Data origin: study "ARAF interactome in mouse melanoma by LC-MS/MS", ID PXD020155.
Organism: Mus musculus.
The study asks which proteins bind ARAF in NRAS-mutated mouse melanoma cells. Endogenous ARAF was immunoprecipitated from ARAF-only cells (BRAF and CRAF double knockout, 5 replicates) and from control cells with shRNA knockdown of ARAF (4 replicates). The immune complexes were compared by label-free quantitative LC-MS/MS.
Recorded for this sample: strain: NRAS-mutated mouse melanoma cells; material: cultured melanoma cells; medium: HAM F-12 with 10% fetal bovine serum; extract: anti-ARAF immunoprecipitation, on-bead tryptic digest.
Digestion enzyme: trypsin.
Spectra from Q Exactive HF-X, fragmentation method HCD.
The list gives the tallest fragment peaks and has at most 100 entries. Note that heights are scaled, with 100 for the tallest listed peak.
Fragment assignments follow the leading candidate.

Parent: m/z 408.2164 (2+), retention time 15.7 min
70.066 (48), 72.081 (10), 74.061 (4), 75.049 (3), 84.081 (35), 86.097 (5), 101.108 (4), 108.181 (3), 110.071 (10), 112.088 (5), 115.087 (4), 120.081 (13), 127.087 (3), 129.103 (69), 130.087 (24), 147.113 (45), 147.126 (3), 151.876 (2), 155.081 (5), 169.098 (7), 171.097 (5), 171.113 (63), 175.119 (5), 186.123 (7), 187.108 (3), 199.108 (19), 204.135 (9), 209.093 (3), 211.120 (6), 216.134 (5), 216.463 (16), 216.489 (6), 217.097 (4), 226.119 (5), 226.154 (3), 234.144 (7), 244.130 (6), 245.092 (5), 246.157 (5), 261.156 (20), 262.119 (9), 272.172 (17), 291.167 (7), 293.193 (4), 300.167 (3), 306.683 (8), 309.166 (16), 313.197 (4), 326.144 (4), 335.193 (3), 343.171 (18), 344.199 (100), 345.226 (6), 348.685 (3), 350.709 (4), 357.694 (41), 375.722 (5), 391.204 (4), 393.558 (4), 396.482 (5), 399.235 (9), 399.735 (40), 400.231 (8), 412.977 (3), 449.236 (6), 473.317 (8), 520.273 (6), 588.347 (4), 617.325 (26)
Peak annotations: 147.113 y1 | 204.135 y2 | 291.167 y3 | 449.236 y5 | 520.273 y6 | 617.325 y7 | 309.166 y7++ | 357.694 y8++ | 199.108 b2 | 129.103 y1-H2O | 130.087 y1-NH3 | 186.123 y2-H2O | 187.108 y2-NH3 | 348.685 y8-H2O++ | 74.061 a1 | 171.113 a2 | 169.098 internal PA | 70.066 imm P | 84.081 imm K-NH3 | 101.108 imm K
Candidate sequences: {"TPPASASGK": 0.99}
PTMs: none
Share of listed intensity explained: 50%
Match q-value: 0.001
From protein: Treacle protein (Tcof1, O08784)
Neutral mass: 814.418 Da